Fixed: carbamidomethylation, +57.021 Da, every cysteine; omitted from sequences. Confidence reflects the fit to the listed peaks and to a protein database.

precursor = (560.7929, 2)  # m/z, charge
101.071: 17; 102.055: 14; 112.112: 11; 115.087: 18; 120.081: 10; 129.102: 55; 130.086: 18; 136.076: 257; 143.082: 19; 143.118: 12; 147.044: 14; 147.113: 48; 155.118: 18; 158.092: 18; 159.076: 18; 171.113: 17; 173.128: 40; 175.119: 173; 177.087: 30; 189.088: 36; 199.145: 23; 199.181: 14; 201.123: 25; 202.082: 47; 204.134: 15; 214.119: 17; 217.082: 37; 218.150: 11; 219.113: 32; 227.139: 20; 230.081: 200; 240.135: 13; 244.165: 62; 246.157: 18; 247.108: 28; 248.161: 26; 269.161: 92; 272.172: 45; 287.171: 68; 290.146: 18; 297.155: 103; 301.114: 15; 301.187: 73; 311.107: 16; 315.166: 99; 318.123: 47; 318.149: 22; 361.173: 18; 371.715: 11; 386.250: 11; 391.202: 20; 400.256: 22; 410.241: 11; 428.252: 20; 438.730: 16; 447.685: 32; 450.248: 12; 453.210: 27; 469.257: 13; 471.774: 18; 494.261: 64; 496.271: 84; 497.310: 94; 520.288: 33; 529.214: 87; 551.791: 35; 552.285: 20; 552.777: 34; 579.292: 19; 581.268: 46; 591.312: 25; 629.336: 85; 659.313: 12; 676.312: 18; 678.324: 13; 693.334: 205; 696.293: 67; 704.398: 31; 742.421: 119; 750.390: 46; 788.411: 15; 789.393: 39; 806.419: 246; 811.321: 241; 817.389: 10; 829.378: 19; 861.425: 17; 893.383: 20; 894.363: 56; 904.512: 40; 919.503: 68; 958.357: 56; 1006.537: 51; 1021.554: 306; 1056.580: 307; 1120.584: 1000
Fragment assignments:
mz,ion
147.113,y1
450.248,y3
579.292,y4
693.334,y5
806.419,y6
919.503,y7
1006.537,y8
202.082,b3
315.166,b4
428.252,b5
129.102,y1-H2O
130.086,y1-NH3
386.250,y3-CH4SO
629.336,y5-CH4SO
676.312,y5-NH3
742.421,y6-CH4SO
788.411,y6-H2O
789.393,y6-NH3
297.155,b4-H2O
410.241,b5-H2O
287.171,a4
400.256,a5
551.791,precursor-H2O++
1120.584,precursor
102.055,E immonium
Interpretation: GGSIINEM[+15.9949]RK
Assignment confidence: high, 99%
Competing matches: none
Explained intensity: 41% | Bond coverage: 7 of 9 | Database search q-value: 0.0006 | Neutral mass: 1119.571 Da | Order not shown by the fragments: M8-R9

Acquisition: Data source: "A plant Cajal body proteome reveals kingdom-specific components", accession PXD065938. The sample was obtained from Nicotiana benthamiana. Conditions of this sample: material: leaf nuclear fractions and isolated Cajal bodies; extract: fluorescence-activated sorted nuclei and particles, crosslink reversed; method: label-free, Orbitrap Exploris 480, top20 HCD; pooled peak list. The proteins were cleaved with trypsin. Where isotope peaks gave a fragment's charge, it was converted to its singly charged m/z.